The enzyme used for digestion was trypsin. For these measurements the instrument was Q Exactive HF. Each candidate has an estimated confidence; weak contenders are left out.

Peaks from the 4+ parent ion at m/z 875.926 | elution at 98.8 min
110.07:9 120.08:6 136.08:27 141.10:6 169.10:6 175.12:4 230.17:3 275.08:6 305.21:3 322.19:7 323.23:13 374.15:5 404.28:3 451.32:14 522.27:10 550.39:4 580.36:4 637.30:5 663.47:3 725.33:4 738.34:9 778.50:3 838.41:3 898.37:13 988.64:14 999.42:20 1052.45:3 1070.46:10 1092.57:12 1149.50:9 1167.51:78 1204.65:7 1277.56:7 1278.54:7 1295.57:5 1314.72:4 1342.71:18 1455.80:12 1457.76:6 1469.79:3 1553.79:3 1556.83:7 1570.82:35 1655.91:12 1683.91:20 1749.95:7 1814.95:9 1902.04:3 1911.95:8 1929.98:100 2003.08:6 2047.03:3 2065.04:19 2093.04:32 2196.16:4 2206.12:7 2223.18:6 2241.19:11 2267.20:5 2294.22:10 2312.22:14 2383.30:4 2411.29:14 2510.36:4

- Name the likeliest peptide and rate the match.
  (+304.21)-NC(+57.02)VVLSDIHIDIMDYIQPATC(+57.02)TDAEFR, probability 99%

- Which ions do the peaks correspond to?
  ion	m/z
immonium H	110.07
immonium F	120.08
immonium Y	136.08
int PA-28	141.10
int PA	169.10
y1	175.12
intact tag	305.21
y2	322.19
y4	522.27
y5	637.30
y6	738.34
y7	898.37
y8	999.42
y9-18	1052.45
y9	1070.46
b7	1092.57
y10-18	1149.50
y10	1167.51
y11-18	1277.56
y11-17	1278.54
y11	1295.57
a9	1314.72
b9	1342.71
b10	1455.80
b11-17	1553.79
b11	1570.82
a12	1655.91
b12	1683.91
b13	1814.95
b14-18	1911.95
b14	1929.98
a15	2065.04
b15	2093.04
b16	2206.12